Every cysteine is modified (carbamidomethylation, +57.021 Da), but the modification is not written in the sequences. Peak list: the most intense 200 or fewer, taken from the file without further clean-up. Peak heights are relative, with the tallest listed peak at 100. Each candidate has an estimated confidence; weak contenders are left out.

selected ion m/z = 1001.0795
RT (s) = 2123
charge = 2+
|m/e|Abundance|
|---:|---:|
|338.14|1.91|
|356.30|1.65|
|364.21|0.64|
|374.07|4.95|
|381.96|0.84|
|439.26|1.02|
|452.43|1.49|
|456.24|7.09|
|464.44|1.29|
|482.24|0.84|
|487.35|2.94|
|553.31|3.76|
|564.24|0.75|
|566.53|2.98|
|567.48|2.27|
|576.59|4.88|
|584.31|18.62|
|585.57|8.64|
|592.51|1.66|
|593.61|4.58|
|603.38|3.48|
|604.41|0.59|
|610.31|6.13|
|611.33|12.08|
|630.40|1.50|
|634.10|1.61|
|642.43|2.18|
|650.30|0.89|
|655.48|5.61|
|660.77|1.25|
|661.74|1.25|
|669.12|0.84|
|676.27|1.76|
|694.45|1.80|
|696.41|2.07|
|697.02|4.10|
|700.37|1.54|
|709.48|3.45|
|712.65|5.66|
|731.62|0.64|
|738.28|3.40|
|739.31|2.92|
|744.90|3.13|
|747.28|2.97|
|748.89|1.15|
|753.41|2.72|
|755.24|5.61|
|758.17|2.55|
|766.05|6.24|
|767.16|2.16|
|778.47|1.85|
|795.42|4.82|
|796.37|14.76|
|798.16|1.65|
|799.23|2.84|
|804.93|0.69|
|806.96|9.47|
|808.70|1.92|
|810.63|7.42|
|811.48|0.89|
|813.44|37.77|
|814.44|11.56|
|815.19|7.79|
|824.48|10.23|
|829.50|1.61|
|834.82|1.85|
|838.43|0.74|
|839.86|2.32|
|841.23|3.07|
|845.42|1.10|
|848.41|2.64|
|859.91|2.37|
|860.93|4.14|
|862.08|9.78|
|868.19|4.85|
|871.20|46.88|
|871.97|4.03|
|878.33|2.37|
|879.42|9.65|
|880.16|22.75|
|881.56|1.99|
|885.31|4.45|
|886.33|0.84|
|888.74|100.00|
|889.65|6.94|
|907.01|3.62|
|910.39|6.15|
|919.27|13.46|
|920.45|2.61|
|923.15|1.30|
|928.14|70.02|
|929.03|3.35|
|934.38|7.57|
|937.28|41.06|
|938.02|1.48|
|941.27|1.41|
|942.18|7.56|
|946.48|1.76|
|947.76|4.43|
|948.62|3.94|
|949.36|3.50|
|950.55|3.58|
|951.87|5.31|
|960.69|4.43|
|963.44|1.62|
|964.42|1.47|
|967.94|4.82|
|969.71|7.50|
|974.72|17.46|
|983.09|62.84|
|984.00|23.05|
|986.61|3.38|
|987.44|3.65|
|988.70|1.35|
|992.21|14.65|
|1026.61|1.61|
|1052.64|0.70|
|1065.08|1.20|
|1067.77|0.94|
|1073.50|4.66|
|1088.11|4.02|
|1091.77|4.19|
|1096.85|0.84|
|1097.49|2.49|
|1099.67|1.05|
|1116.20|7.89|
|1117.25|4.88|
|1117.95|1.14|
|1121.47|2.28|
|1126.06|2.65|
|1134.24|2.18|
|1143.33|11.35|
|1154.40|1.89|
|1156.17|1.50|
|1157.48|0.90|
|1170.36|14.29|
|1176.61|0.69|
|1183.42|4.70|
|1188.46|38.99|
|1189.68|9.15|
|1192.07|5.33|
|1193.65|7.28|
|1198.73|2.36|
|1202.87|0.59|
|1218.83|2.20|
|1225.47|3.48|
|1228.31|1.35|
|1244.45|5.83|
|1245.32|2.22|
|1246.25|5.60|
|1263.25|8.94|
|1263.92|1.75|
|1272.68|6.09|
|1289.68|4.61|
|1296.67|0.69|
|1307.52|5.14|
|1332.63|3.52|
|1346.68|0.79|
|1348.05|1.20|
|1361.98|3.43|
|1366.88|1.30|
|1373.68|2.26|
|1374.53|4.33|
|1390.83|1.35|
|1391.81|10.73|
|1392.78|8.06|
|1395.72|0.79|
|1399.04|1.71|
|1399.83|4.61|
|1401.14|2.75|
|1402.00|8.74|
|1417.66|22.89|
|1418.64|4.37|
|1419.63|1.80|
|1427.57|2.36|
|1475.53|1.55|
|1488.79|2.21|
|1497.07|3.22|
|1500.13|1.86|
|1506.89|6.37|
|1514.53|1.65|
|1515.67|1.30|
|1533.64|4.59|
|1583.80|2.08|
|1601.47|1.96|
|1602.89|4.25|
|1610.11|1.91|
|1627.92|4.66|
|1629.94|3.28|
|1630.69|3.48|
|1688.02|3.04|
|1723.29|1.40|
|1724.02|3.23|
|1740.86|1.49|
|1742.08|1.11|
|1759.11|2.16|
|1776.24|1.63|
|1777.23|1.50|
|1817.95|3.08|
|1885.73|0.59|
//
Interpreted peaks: 888.74 [y16++] | 871.20 [b16++] | 937.28 [y17++] | 1188.46 [b11+] | 813.44 [y7+] | 1417.66 [b13+] | 584.31 [y5+] | 796.37 [y7-NH3+] | 992.21 [p-H2O++] | 1170.36 [b11-H2O+] | 814.44 [y7+ 13C] | 1391.81 [y12+] | 862.08 [b16-H2O++] | 879.42 [y16-H2O++] | 1392.78 [y12+ 13C] | 610.31 [b6+] | 374.07 [y3+] | 795.42 [y7-H2O+] | 1073.50 [b10+] | 1627.92 [b15+] | 1289.68 [b12+] | 885.31 [b8+] | 1418.64 [b13+ 13C] | 1602.89 [y14-NH3+] | 738.28 [b7+] | 986.61 [b9+] | 487.35 [y4+] | 1373.68 [y12-H2O+] | 1488.79 [y13-H2O+] | 886.33 [b8+ 13C]
Peptide candidates:
- KPGVIDKFTSDTKPIINK 99%
Molecular formula: C91H153N23O27 | Mass error: +6.9 ppm | Protein's organism: Homo sapiens | Neutral mass: 2000.144 Da | Residues whose order the peaks leave open: G3-D6, N17-K18

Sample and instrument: The material is from Homo sapiens. Recorded for this sample: material: cultured cells; health: colorectal cancer; mixed cell lines: SW480 (non-metastatic) and SW620 (metastatic). The proteins were cleaved with trypsin. The spectra were recorded on LTQ Orbitrap Velos. Fragments were measured at unit resolution, so match them within 0.5 m/z.